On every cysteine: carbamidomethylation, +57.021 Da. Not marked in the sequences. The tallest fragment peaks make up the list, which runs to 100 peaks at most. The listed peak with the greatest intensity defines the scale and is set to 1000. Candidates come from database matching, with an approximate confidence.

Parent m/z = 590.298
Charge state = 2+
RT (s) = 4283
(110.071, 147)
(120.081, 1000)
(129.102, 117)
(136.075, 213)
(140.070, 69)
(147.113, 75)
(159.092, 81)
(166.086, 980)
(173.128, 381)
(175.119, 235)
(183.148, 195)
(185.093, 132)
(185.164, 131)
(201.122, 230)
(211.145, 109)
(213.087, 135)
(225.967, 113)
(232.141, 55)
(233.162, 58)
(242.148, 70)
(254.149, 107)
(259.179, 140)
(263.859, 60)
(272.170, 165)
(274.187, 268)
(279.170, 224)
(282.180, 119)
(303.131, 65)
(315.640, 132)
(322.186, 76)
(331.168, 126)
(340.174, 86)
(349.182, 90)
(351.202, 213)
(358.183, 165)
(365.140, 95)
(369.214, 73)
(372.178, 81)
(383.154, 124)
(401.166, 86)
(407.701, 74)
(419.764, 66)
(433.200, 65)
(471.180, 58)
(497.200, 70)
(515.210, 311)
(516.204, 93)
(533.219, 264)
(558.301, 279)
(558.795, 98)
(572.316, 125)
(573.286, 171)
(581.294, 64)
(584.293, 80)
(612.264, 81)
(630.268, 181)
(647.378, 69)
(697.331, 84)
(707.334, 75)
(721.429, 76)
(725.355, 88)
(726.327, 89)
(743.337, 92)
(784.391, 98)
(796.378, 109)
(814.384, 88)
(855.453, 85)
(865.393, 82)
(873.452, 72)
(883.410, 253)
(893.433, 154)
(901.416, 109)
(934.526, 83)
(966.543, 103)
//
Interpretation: ETSTNPIASIF
Conf.: confident, 99%
Modifications: none | Elemental formula: C52H82N12O19 | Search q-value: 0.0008
Labelled peaks: 120.081 imm(F), 166.086 y1, 213.087 b2-H2O, 279.170 y2, 282.180 internal-PIA, 303.131 internal-STN, 369.214 internal-PIAS, 401.166 b4-H2O, 515.210 b5-H2O, 516.204 b5-NH3, 533.219 b5, 581.294 prec-H2O++, 612.264 b6-H2O, 630.268 b6, 647.378 y6, 725.355 b7-H2O, 726.327 b7-NH3, 796.378 b8-H2O, 814.384 b8, 883.410 b9-H2O, 901.416 b9

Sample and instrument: Species of origin: Scophthalmus maximus. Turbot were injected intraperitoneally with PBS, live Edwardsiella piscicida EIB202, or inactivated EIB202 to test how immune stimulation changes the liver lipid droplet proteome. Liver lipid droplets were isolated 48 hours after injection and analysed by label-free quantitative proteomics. Experimental condition: material: liver lipid droplets; time: 48 hours post-injection; treatment: PBS injection (control). Proteins were digested with trypsin. Fragmentation was carried out by HCD, with Q Exactive HF as the instrument.